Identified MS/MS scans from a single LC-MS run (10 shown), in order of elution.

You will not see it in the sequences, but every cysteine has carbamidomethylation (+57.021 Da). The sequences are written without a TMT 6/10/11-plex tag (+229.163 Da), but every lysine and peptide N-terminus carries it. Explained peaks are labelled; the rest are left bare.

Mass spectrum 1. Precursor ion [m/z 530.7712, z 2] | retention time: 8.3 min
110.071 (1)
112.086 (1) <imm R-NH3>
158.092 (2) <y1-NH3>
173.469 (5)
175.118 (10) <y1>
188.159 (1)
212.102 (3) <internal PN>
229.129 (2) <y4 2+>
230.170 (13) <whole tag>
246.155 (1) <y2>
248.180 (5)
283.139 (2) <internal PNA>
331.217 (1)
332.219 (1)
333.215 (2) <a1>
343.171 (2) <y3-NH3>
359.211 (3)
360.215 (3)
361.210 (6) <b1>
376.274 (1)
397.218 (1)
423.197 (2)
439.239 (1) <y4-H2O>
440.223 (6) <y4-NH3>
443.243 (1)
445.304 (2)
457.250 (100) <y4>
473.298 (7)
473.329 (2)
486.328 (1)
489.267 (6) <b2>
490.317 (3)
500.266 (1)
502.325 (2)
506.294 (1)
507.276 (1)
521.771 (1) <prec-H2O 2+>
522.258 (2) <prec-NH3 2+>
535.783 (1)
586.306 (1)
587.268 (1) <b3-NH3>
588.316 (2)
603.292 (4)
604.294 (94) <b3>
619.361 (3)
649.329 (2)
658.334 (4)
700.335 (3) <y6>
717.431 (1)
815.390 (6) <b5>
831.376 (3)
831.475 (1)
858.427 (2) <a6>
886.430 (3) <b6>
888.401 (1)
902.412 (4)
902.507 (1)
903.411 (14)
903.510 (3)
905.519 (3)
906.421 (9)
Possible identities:
1) MQDPNAR (prob. 95%)

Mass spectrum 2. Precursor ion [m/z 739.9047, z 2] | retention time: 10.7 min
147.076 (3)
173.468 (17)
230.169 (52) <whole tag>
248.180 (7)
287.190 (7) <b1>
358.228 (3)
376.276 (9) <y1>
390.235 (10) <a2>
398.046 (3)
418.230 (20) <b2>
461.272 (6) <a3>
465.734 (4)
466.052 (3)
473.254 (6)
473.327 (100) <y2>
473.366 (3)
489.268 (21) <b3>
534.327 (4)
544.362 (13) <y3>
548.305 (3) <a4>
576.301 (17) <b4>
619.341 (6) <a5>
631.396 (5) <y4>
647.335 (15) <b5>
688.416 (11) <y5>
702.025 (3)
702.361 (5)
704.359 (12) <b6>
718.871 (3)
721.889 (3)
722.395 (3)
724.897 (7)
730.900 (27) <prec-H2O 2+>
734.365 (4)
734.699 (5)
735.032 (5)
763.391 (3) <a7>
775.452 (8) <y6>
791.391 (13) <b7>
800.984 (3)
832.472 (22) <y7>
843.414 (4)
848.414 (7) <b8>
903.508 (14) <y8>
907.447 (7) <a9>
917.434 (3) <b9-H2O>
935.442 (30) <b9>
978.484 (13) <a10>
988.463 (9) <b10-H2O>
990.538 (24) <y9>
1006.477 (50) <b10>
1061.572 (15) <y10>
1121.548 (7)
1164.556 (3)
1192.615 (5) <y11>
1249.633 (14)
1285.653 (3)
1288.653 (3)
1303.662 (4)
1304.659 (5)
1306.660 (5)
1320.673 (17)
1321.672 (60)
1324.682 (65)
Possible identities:
1) GMASAGSGSAPK (prob. 99%)

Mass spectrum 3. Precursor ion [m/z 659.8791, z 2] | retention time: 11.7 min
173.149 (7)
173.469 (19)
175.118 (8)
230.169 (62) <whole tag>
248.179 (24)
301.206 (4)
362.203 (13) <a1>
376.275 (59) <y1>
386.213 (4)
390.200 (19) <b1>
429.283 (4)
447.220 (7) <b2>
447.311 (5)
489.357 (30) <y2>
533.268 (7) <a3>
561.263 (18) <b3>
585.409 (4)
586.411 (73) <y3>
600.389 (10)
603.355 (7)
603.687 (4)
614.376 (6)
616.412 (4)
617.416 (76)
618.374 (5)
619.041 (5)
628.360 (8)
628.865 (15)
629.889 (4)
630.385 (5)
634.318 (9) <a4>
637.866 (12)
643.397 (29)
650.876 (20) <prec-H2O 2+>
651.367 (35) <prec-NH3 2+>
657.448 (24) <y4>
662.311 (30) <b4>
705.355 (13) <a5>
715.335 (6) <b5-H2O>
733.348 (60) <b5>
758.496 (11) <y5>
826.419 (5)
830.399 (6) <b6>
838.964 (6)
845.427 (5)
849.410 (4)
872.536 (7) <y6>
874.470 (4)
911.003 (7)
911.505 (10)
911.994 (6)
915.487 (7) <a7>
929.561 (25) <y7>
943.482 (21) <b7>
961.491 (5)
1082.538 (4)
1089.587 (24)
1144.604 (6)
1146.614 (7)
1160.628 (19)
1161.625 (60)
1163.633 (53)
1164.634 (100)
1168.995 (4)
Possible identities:
1) CGNTAPIK (prob. 99%)

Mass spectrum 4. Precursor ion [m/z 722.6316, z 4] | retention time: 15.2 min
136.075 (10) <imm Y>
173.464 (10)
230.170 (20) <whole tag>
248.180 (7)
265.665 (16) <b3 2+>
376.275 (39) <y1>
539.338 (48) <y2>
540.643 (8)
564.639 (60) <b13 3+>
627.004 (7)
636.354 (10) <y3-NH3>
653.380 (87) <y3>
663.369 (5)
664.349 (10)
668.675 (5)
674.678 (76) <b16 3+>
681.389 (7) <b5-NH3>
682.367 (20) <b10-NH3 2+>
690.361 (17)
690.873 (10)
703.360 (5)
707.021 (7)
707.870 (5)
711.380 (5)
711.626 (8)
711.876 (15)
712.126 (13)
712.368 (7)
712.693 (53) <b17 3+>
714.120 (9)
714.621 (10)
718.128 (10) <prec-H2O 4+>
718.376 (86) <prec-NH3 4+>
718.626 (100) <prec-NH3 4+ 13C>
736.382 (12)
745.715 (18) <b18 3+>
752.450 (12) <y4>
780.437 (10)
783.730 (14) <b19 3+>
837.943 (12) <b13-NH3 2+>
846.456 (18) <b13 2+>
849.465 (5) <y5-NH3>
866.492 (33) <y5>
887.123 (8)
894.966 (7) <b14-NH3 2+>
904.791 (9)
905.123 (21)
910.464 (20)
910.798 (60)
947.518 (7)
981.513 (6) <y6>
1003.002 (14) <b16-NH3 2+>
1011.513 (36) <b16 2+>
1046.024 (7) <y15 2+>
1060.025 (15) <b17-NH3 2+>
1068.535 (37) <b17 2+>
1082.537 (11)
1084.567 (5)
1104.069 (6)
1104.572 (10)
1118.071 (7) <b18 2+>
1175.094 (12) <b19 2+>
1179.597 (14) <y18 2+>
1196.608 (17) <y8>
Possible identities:
1) GSRPAVYTYRPVDNTDNVNYK (prob. 99%)

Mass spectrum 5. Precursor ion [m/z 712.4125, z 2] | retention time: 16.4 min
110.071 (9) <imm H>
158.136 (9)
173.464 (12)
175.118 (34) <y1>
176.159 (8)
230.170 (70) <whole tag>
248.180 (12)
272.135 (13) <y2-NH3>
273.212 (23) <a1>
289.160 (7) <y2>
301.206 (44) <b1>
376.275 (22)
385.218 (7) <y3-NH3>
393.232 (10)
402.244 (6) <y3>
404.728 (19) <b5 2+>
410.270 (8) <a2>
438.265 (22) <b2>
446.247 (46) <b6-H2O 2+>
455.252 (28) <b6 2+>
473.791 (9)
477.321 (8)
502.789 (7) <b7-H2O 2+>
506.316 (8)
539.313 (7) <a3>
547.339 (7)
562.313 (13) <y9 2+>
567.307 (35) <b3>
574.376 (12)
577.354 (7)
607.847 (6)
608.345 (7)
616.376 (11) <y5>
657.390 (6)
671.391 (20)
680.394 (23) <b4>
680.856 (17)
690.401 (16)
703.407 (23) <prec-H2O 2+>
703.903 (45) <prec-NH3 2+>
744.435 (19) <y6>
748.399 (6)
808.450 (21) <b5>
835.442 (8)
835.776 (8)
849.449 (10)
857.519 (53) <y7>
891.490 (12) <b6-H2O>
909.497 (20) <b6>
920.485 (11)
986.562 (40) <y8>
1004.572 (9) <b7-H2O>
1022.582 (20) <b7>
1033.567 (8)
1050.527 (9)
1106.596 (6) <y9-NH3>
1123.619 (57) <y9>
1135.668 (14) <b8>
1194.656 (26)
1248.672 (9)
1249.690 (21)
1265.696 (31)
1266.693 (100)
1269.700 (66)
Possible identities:
1) AHELQTIINR (prob. 99%)

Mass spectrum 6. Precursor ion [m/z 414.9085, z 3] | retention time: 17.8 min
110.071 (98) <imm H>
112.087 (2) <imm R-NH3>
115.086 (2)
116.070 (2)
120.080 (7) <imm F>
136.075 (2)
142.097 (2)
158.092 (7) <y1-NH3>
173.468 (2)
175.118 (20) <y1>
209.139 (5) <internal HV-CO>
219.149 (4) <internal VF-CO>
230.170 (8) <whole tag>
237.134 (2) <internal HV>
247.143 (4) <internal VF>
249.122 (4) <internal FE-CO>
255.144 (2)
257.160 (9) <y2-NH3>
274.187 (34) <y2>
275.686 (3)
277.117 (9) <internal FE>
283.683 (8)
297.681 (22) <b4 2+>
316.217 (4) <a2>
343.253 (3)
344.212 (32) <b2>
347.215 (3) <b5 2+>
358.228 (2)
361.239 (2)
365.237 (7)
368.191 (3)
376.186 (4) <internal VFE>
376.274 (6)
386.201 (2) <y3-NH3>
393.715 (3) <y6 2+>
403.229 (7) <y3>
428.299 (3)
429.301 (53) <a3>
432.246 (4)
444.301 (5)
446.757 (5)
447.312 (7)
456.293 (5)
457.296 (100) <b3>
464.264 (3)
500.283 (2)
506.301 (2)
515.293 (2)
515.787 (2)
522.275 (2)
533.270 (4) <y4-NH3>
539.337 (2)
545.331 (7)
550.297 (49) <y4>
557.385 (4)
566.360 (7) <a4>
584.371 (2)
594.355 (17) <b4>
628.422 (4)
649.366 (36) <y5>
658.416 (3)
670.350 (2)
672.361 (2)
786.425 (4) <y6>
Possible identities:
1) GGIHVFEVR (prob. 99%)

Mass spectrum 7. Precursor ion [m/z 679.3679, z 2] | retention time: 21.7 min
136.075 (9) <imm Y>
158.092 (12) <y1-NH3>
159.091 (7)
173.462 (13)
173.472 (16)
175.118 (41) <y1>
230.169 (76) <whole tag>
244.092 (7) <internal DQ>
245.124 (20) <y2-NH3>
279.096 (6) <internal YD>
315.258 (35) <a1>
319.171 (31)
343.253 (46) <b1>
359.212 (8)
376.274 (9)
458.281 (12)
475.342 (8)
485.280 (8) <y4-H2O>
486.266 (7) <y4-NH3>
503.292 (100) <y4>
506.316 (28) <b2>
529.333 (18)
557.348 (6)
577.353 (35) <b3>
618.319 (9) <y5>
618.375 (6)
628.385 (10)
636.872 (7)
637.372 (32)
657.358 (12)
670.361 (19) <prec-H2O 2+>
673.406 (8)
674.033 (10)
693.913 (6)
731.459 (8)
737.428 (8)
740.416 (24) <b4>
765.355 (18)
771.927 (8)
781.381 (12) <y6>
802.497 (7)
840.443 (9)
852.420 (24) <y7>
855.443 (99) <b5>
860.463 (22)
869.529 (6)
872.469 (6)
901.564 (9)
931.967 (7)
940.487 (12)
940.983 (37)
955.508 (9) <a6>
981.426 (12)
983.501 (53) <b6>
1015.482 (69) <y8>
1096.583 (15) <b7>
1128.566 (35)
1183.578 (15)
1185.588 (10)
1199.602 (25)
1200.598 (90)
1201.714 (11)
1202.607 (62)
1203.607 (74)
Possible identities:
1) LYAYDQLSR (prob. 99%)
Likely co-fragmented peptide: LDVALQGGK (2+), giving y1 376.274, b2 458.281, b3 557.348, y4 618.375, b4 628.385, y5 731.459, y6 802.497, b6 869.529, y7 901.564

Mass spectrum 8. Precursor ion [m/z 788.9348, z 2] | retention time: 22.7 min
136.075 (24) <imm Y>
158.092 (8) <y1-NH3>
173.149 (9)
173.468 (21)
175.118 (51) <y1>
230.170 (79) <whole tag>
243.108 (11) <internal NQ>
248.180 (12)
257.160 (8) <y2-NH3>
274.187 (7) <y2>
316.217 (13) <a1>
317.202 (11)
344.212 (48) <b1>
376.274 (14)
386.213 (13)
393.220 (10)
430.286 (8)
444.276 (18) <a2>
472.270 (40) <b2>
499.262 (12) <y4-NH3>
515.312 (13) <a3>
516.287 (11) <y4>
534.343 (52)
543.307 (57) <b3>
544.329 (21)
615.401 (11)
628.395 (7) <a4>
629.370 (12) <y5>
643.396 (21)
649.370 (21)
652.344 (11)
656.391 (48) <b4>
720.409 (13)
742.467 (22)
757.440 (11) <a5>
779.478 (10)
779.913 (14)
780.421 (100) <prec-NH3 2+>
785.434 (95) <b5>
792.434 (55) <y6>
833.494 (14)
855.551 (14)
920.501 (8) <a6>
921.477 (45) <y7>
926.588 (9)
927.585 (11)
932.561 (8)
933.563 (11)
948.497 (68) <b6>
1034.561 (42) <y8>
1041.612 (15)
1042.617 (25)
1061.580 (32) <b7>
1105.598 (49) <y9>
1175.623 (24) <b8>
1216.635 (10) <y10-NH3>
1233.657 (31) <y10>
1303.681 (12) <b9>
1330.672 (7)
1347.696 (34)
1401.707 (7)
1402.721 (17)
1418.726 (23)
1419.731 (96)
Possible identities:
1) NQAIEYLNQVR (prob. 99%)

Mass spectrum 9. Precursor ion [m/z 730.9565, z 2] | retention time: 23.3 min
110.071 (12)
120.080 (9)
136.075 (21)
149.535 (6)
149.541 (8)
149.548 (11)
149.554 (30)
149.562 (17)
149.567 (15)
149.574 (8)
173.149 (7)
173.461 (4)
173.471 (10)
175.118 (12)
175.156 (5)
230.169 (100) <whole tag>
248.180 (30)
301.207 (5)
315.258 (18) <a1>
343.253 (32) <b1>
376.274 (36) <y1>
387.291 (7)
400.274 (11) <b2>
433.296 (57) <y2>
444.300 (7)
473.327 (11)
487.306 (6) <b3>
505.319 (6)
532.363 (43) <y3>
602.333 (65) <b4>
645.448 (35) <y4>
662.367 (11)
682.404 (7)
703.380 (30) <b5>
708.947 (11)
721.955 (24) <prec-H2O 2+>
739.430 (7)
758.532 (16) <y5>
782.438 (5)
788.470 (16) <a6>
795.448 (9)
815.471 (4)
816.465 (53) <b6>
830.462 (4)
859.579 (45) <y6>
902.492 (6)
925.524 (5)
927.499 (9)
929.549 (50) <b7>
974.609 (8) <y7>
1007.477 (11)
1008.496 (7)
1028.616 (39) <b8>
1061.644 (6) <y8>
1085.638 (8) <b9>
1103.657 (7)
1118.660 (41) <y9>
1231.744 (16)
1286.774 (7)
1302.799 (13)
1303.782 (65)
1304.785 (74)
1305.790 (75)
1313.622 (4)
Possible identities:
1) LGSDTIIVGK (prob. 99%)

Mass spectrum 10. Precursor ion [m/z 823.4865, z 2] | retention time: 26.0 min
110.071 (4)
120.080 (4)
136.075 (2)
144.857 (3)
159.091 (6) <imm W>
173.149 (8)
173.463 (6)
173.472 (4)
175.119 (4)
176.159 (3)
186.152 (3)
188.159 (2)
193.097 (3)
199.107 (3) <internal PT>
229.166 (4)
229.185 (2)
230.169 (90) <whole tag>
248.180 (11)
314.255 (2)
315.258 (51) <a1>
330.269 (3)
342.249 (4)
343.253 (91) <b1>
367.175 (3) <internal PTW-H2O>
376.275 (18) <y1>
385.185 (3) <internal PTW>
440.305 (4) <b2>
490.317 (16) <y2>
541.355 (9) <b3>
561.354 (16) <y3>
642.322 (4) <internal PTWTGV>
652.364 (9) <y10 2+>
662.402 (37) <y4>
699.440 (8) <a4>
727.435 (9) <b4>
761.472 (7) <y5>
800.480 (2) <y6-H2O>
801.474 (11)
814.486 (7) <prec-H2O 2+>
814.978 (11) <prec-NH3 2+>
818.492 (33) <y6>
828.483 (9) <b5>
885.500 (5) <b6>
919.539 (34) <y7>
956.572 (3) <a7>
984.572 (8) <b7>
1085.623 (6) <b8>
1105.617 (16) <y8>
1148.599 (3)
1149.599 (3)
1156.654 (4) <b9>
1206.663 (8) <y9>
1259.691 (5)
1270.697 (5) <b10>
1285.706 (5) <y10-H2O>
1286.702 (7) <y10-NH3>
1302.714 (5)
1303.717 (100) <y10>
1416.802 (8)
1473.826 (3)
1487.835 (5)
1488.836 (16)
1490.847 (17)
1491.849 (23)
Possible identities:
1) LPTWTGVTANK (prob. 99%)

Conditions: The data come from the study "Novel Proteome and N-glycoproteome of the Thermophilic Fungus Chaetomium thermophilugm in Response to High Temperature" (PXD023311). The specimen is from Thermochaetoides thermophila. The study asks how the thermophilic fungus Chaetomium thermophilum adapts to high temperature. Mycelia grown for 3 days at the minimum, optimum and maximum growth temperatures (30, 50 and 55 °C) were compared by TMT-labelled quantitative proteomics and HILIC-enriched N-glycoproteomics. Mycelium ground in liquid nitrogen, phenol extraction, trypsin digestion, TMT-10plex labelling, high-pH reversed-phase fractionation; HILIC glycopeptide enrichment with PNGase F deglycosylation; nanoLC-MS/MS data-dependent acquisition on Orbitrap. The sample: strain: CGMCC 3.17990; material: mycelium; medium: CCM medium; time: 3 days growth; temperature: 30, 50 and 55 °C mixed in one TMT set; fraction: 12. Protease: trypsin. Fragment spectra were generated by HCD and measured on Q Exactive Plus.